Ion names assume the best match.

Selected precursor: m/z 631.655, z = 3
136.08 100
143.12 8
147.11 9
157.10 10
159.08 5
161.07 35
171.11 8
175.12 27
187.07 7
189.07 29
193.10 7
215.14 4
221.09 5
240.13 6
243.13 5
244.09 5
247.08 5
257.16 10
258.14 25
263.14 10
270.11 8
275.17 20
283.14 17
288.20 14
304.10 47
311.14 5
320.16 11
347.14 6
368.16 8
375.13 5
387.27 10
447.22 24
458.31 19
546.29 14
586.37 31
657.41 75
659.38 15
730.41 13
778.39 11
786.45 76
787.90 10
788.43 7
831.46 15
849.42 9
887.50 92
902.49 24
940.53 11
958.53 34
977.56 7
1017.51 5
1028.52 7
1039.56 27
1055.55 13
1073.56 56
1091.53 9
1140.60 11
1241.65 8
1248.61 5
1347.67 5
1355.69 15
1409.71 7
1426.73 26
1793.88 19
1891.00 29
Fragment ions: 147.11: y1+, 275.17: y2+, 447.22: y4+, 546.29: y5+, 730.41: y7+, 831.46: y8+, 902.49: y9+, 1039.56: y10+, 1140.60: y11+, 1241.65: y12+, 1355.69: y13+, 1426.73: y14+, 1793.88: y17+, 157.10: b2+, 320.16: b3+, 1347.67: b13+, 257.16: y2-H2O+, 258.14: y2-NH3+, 1409.71: y14-NH3+, 368.16: int GYF, 136.08: imm(Y)
Rank 1: VGYFANTTHATALVGDQK
Probability: 0.99
Formula: C84H129N23O27
Theoretical neutral mass: 1891.9428 Da
Explained intensity: 33%
Cleavages seen: 15 of 17
Protein match: Aliphatic sulfonates-binding protein (ssuA3, A0ABY3YWW1)
Precursor neutral mass: 1891.943 Da
Order taken from the database: A12-L13, G15-D16

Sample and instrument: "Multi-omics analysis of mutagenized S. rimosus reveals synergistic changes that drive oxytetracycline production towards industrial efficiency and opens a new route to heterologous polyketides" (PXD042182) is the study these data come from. Organism of origin: Streptomyces rimosus subsp. rimosus. The digestion used trypsin. Spectrometer: Q Exactive HF. The peak lists were processed by MaxQuant, which moves fragments of known charge to their 1+ m/z.